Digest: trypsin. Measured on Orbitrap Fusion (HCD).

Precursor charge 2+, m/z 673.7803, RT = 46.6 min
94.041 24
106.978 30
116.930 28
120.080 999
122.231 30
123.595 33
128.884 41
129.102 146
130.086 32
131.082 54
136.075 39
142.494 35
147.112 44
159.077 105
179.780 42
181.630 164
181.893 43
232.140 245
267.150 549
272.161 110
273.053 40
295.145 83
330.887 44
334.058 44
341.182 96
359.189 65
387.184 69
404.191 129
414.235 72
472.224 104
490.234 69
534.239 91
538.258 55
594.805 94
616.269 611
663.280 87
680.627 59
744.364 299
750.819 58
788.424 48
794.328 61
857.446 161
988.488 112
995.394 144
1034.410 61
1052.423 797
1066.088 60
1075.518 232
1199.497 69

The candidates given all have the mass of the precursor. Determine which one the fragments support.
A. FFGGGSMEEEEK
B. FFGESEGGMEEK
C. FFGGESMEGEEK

A, i.e. FFGGGSMEEEEK. Count of matched b and y ions: 8 for A, 5 for B and 5 for C.

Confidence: very strong, 99%
Fragment assignments: 147.112 [y1] | 534.239 [y4] | 663.280 [y5] | 794.328 [y6] | 995.394 [y9] | 1052.423 [y10] | 1199.497 [y11] | 295.145 [b2] | 129.102 [y1-H2O] | 130.086 [y1-NH3] | 387.184 [y3-H2O] | 1034.410 [y10-H2O] | 267.150 [a2] | 120.080 [imm F]